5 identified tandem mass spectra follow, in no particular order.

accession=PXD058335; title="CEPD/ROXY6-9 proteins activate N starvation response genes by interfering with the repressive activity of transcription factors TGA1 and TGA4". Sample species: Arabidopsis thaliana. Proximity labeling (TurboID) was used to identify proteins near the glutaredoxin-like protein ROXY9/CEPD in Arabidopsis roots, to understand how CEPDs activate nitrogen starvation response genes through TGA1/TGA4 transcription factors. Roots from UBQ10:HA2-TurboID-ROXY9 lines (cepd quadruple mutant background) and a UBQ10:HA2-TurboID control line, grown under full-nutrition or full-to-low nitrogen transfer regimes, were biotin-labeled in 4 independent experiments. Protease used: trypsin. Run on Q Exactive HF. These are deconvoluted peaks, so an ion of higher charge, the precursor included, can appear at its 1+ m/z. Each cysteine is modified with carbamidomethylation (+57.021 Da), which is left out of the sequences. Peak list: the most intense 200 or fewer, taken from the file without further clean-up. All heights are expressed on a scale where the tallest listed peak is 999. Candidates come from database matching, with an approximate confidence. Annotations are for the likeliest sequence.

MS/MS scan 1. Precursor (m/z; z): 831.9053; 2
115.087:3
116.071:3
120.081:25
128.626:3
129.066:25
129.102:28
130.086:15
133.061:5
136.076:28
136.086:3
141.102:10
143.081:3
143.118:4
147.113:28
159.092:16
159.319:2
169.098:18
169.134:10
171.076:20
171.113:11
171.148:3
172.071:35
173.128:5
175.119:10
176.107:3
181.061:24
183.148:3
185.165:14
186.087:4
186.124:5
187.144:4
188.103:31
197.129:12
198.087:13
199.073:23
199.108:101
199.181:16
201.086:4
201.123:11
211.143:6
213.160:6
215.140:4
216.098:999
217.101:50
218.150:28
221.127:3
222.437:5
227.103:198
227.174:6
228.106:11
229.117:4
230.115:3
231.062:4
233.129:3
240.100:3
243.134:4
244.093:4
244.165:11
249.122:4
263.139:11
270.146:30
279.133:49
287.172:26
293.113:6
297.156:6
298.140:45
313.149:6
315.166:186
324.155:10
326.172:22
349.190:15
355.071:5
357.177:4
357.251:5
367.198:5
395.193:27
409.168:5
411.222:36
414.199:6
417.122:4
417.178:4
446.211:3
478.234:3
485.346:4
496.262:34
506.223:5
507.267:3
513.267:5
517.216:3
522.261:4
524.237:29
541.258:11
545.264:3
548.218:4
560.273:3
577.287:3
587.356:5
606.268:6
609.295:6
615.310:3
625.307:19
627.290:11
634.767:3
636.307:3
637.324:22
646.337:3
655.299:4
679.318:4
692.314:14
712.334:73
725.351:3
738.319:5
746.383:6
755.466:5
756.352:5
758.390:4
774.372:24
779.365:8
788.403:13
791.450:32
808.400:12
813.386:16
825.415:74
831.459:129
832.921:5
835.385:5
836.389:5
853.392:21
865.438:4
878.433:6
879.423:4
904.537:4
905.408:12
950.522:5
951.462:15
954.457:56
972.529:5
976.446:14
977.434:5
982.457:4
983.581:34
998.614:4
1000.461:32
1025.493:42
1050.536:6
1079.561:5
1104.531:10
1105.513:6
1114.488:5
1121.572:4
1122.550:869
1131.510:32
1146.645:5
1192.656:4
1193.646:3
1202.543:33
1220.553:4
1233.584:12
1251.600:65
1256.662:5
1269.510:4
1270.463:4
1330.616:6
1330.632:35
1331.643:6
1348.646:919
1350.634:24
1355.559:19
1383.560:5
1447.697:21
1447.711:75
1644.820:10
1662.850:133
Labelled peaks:
mz,ion
147.113,y1
218.150,y2
349.190,y3
496.262,y4
625.307,y5
712.334,y6
825.415,y7
954.457,y8
1025.493,y9
1122.550,y10
1251.600,y11
1348.646,y12
1447.711,y13
216.098,b2
315.166,b3
541.258,b5
129.102,y1-H2O
130.086,y1-NH3
201.123,y2-NH3
808.400,y7-NH3
1104.531,y10-H2O
1105.513,y10-NH3
1233.584,y11-H2O
1330.632,y12-H2O
198.087,b2-H2O
199.073,b2-NH3
297.156,b3-H2O
298.140,b3-NH3
395.193,b4-NH3
524.237,b5-NH3
188.103,a2
287.172,a3
513.267,a5
141.102,internal PA-CO
169.098,internal PA
169.134,internal VP-CO
197.129,internal VP
199.108,internal PE-CO
201.086,internal AE
215.140,internal EL-CO
227.103,internal PE
243.134,internal EL
324.155,internal PEP
326.172,internal VPE
411.222,internal PAEL
120.081,immonium F
217.101,b2 iso1
228.106,internal PE iso1
1331.643,y12-H2O iso1
Likeliest peptide: TNVPEPAELSEFMAK - 99%
Calculated monoisotopic mass: 1661.7971 Da; Error: -0.6 ppm; Intensity explained: 76%

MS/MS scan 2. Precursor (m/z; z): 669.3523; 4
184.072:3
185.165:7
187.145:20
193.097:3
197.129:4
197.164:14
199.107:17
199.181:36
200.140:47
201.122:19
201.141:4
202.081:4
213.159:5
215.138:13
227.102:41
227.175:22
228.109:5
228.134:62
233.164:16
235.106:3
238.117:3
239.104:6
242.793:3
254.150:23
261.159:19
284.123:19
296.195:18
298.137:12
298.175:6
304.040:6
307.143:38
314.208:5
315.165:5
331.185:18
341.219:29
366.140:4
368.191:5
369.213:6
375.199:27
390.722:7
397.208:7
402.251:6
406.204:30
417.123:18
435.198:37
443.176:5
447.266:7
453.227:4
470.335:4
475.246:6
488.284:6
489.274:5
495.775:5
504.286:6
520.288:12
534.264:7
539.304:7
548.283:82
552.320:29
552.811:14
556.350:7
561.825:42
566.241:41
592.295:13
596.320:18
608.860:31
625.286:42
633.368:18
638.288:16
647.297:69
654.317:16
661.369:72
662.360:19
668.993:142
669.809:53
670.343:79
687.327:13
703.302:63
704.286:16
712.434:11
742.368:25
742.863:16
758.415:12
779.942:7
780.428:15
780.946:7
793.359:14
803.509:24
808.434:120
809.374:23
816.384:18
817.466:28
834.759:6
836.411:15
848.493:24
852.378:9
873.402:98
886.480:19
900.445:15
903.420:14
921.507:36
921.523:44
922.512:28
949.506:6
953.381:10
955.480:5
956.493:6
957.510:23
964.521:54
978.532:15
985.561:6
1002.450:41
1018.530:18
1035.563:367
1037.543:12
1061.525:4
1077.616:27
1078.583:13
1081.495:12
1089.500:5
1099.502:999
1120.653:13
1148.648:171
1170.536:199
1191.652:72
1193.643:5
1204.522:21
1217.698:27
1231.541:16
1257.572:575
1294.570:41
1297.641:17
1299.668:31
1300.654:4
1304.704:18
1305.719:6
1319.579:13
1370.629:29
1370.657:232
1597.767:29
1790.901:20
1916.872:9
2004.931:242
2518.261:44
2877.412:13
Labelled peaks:
mz,ion
307.143,y2
406.204,y3
566.241,y4
703.302,y5
235.106,y5 3+
816.384,y6
873.402,y7
1002.450,y8
1099.502,y9
1170.536,y10
1257.572,y11
1370.657,y12
742.368,y13 2+
1597.767,y14
2518.261,y22
254.150,b3
817.466,b8
964.521,b9
1077.616,b10
539.304,b10 2+
1191.652,b11
596.320,b11 2+
1081.495,y9-H2O
1300.654,y23-NH3 2+
779.942,b15-NH3 2+
197.129,internal VP
199.107,internal PE-CO
199.181,internal II-CO
200.140,internal LN-CO
201.122,internal IS
227.102,internal PE
227.175,internal II
228.134,internal LN
233.164,internal IF-CO
261.159,internal IF
284.123,internal PEG
296.195,internal LIS-H2O
298.137,internal PEA
314.208,internal LIS
341.219,internal LNL
369.213,internal ISAP
397.208,internal VPEA
435.198,internal PEAH
488.284,internal IFLN
534.264,internal PEGIH
548.283,internal PEAHI
661.369,internal PEAHII
201.141,internal LN-CO iso1
Likeliest peptide: GVPEAHIIFLNLISAPEGIHCVCK - 99%
Calculated monoisotopic mass: 2673.3771 Da; Error: +1.1 ppm; Intensity explained: 57%

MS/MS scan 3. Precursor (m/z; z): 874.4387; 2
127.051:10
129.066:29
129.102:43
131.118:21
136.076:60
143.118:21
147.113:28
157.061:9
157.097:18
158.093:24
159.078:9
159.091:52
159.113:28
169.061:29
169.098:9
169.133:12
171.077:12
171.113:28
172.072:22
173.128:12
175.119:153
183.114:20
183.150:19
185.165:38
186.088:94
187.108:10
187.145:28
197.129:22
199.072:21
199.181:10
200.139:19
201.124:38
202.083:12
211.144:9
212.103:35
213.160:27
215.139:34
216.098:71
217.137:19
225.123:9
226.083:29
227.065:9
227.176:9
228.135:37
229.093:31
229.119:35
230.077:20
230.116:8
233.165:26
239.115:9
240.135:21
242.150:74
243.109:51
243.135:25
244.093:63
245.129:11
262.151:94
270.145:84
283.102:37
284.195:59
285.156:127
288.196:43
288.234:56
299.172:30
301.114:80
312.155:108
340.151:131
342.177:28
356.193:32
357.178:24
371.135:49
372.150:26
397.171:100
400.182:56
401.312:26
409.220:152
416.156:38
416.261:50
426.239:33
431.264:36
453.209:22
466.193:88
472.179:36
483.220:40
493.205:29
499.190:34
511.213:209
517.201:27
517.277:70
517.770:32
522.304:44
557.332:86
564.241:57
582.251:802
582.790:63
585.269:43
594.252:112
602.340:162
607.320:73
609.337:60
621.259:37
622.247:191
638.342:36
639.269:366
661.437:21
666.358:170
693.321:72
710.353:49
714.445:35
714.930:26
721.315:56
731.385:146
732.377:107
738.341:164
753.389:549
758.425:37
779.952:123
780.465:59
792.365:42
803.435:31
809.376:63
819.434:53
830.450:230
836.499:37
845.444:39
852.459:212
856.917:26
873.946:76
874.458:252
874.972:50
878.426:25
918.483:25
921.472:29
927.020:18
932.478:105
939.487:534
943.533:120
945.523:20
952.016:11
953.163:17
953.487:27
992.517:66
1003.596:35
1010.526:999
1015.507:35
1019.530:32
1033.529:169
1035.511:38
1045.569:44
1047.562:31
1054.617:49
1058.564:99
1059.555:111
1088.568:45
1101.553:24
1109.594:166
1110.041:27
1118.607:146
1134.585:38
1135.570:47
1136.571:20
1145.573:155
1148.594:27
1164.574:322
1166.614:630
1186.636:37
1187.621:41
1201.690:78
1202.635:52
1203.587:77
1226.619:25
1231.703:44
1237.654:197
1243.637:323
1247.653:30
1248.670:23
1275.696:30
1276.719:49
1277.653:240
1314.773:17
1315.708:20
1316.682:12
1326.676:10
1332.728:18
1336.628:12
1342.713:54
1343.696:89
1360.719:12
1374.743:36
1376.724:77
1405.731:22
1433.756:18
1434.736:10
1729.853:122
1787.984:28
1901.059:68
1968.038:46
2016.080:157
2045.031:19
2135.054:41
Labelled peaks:
mz,ion
175.119,y1
262.151,y2
409.220,y3
522.304,y4
609.337,y5
666.358,y6
753.389,y7
852.459,y8
939.487,y9
1010.526,y10
1109.594,y11
1166.614,y12
1237.654,y13
227.065,b2
340.151,b3
397.171,b4
511.213,b5
582.251,b6
639.269,b7
738.341,b8
809.376,b9
158.093,y1-NH3
921.472,y9-H2O
992.517,y10-H2O
493.205,b5-H2O
564.241,b6-H2O
621.259,b7-H2O
622.247,b7-NH3
721.315,b8-NH3
199.072,a2
312.155,a3
483.220,a5
129.066,internal AG
129.102,internal GV-CO
143.118,internal IG-CO
157.097,internal GV
159.113,internal SV-CO
169.098,internal SV-H2O
171.113,internal IG
172.072,internal GN
173.128,internal SI-CO
183.114,internal SI-H2O
186.088,internal NA
187.108,internal SV
201.124,internal SI
228.135,internal AGV
229.119,internal DI
243.109,internal GNA
285.156,internal IGN
299.172,internal AGVA
342.177,internal NAGV
356.193,internal IGNA
400.182,internal DIGN
Likeliest peptide: (pyro)-QDIGNAGVASVSGSIFSR - 90%
Calculated monoisotopic mass: 1746.8537 Da; Error: +5.2 ppm; Intensity explained: 48%

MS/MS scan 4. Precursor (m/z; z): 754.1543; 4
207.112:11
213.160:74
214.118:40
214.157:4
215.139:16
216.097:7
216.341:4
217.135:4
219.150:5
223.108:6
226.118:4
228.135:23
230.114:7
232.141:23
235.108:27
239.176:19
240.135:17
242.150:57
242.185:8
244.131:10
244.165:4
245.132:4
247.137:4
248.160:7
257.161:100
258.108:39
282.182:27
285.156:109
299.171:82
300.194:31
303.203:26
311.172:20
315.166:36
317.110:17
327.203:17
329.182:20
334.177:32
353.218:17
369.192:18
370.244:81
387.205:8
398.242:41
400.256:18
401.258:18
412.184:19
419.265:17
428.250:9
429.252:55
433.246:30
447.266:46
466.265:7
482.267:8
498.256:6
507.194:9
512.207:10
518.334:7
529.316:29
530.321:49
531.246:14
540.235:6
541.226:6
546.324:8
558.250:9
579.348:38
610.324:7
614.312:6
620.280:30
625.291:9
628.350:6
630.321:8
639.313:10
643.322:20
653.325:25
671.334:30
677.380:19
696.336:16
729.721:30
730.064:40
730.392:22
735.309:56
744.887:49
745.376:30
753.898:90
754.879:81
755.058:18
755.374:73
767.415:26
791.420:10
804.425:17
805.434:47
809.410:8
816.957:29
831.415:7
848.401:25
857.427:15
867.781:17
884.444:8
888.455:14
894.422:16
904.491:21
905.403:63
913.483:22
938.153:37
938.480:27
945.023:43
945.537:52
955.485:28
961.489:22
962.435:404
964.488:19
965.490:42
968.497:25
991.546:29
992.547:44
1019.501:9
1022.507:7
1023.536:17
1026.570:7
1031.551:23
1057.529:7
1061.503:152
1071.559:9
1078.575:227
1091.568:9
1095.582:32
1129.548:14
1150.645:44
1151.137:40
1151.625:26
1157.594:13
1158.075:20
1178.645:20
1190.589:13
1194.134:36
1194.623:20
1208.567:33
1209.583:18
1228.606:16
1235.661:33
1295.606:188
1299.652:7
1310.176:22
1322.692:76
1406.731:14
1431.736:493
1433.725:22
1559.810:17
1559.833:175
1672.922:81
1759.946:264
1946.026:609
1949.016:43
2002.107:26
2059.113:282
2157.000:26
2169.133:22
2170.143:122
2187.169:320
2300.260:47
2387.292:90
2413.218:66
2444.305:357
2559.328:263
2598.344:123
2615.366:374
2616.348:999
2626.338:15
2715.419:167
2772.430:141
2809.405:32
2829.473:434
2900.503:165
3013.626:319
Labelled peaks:
mz,ion
303.203,y3
466.265,y4
579.348,y5
791.420,y7
1091.568,y10
1431.736,y13
1559.833,y14
1672.922,y15
1759.946,y16
1946.026,y17
2059.113,y18
2187.169,y19
729.721,y19 3+
2300.260,y20
1150.645,y20 2+
767.415,y20 3+
2387.292,y21
1194.134,y21 2+
2444.305,y22
2559.328,y23
2616.348,y24
2715.419,y25
2772.430,y26
2829.473,y27
2900.503,y28
242.150,b3
299.171,b4
398.242,b5
955.485,b11
630.321,y11-H2O 2+
2169.133,y19-H2O
2170.143,y19-NH3
2598.344,y24-H2O
1406.731,y27-NH3 2+
696.336,b9-H2O
809.410,b10-H2O
214.157,a3
370.244,a5
214.118,internal GGV
242.185,internal LK
285.156,internal AGGV
311.172,internal SIQ-H2O
317.110,internal GDGS
329.182,internal SIQ
369.192,internal IWS-H2O
387.205,internal IWS
433.246,internal IYVG
1151.137,y20 2+ iso1
Likeliest peptide: IAGGVGDGSIQIWSLKPGWGSRPDIYVGK - 99%
Calculated monoisotopic mass: 3012.5821 Da; Error: +2.0 ppm; Intensity explained: 57%

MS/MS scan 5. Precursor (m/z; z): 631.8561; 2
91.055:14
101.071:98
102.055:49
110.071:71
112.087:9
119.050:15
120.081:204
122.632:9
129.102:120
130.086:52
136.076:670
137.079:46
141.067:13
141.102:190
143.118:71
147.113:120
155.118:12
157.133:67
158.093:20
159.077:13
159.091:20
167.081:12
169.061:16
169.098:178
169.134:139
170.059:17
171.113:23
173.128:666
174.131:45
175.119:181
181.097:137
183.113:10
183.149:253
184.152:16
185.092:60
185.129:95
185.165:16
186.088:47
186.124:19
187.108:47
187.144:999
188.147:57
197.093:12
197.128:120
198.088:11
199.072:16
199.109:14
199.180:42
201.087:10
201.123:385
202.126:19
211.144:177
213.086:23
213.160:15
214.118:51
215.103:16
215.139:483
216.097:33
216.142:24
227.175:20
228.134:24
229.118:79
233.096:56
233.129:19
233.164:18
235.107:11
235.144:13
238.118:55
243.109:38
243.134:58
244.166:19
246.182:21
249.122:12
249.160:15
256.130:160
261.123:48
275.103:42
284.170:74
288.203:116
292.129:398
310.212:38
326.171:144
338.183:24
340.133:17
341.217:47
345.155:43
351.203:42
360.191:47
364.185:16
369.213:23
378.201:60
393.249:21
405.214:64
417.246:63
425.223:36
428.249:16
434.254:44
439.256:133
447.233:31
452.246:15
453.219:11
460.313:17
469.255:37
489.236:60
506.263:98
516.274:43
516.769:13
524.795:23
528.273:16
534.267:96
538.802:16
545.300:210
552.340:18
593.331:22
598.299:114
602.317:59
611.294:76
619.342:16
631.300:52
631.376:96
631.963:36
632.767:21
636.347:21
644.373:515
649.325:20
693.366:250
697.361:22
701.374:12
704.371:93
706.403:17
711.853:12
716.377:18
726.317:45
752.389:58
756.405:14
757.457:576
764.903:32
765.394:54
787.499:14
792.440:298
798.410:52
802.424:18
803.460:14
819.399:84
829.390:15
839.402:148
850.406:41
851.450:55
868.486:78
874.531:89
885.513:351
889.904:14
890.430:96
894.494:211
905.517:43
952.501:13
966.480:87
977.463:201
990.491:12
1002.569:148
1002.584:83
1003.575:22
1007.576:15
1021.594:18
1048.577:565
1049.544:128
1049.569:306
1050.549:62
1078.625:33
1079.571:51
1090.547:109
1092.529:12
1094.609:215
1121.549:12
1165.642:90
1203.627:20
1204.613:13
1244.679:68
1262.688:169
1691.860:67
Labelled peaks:
mz,ion
175.119,y1
288.203,y2
417.246,y3
545.300,y4
644.373,y5
757.457,y6
885.513,y7
1048.577,y8
524.795,y8 2+
215.139,b2
378.201,b3
506.263,b4
619.342,b5
158.093,y1-NH3
528.273,y4-NH3
868.486,y7-NH3
434.254,y7-H2O 2+
197.128,b2-H2O
360.191,b3-H2O
489.236,b4-NH3
602.317,b5-NH3
187.144,a2
341.217,internal QIV
405.214,internal IYQ
101.071,immonium Q
102.055,immonium E
112.087,immonium R-NH3
136.076,immonium Y
137.079,immonium Y iso1
188.147,a2 iso1
216.142,b2 iso1
Likeliest peptide: TIYQIVQELR - 99%
Calculated monoisotopic mass: 1261.7030 Da; Error: -4.3 ppm; Intensity explained: 37%